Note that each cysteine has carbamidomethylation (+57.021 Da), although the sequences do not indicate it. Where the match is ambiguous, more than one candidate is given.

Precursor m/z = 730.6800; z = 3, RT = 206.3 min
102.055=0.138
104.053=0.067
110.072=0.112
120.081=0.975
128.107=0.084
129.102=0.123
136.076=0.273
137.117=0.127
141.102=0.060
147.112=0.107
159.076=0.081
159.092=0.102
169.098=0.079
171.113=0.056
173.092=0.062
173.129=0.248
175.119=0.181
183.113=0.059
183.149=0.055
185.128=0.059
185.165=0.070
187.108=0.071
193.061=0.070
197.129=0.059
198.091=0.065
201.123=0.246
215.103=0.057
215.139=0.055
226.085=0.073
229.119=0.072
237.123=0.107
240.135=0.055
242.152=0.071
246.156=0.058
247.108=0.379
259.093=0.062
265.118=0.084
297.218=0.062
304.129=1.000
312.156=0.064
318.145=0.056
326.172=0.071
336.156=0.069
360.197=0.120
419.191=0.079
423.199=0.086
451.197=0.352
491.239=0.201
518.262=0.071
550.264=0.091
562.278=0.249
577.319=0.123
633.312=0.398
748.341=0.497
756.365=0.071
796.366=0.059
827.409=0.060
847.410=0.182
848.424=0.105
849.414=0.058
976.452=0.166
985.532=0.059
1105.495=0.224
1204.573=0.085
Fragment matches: y1 +R at 175.119, y2 +A at 246.156, y3 +N at 360.197, y4 +M at 491.239, y5 +A at 562.278, y6 +A at 633.312, y7 +D at 748.341, y8 +V at 847.410, y9 +E at 976.452, y10 +E at 1105.495, y11 +V at 1204.573, b2 +[Acetyl]-GF at 247.108, b3 +G at 304.129, b4 +F at 451.197, b5 +V at 550.264, b7-H2O at 796.366, a4 at 423.199, int AT at 173.092, int VT-CO at 173.129, int VT-H2O at 183.113, int VD-CO at 187.108, int VT at 201.123, int VD at 215.103, int VE at 229.119, int TY-CO at 237.123, int EE at 259.093, int TY at 265.118, int TYA-H2O at 318.145, int TYA at 336.156, immonium E at 102.055, immonium M at 104.053, immonium F at 120.081, immonium Y at 136.076
Peptide call: [Acetyl]-GFGFVTYATVEEVDAAMNAR (99%)
Modified residues: acetylation on the N-terminus
Elemental formula: C97H144N24O32S
Theoretical neutral mass: 2189.0099 Da
Share of listed intensity explained: 75%
Cleavages seen: 15 of 19
Stretches of unproven order: G1-F2, T6-T9

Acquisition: Sample from Homo sapiens. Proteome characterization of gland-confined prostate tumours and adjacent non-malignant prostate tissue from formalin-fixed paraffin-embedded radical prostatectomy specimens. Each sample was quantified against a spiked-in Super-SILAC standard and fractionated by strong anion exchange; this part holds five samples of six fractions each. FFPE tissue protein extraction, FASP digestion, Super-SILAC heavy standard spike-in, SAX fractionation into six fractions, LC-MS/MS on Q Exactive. Conditions of this sample: material: prostate tissue, formalin-fixed paraffin-embedded; method: Super-SILAC spike-in standard, SAX fractionation, Q Exactive; extract: whole cell protein extract, FASP digest. The sample was digested using trypsin. Fragment ions were generated by HCD.